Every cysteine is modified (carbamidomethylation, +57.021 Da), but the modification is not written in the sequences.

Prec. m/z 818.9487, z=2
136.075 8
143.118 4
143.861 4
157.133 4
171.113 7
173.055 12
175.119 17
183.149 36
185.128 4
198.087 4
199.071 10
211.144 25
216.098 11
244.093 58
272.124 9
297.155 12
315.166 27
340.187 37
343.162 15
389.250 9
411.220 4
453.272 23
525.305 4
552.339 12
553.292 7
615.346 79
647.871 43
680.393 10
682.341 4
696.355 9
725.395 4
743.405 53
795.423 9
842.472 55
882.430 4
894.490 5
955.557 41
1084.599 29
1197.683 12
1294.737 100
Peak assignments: 175.12 = y1; 389.25 = y3; 615.35 = y5; 743.41 = y6; 842.47 = y7; 955.56 = y8; 1084.60 = y9; 1197.68 = y10; 1294.74 = y11; 647.87 = y11^2; 272.12 = b3; 343.16 = b4; 682.34 = b7; 795.42 = b8; 894.49 = b9; 725.40 = y6-H2O; 315.17 = a4; 173.06 = internal N[Deamidated]G; 183.15 = internal PL-CO; 211.14 = internal PL; 244.09 = internal N[Deamidated]GA; 340.19 = internal PLE; 411.22 = internal APLE; 453.27 = internal PLEL; 552.34 = internal PLELV; 680.39 = internal PLELVQ
Best match: VN[Deamidated]GAPLELVQPETLR, 98%
PTMs: deamidation on N2
Explained intensity: 89%
Cleavages seen: 10 of 14
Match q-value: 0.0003
From protein: Small ribosomal subunit protein uS9 (TRIADDRAFT_35244, B3RL04)
Residues the ladder does not order: V1-G3, P11-E12, T13-L14

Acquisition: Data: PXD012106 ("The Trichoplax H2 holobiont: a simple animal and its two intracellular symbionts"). The sample originates from Trichoplax sp. H2. Sample conditions: material: whole animals. Protease: trypsin. Peptides were fragmented with HCD and the spectra were recorded on Q Exactive.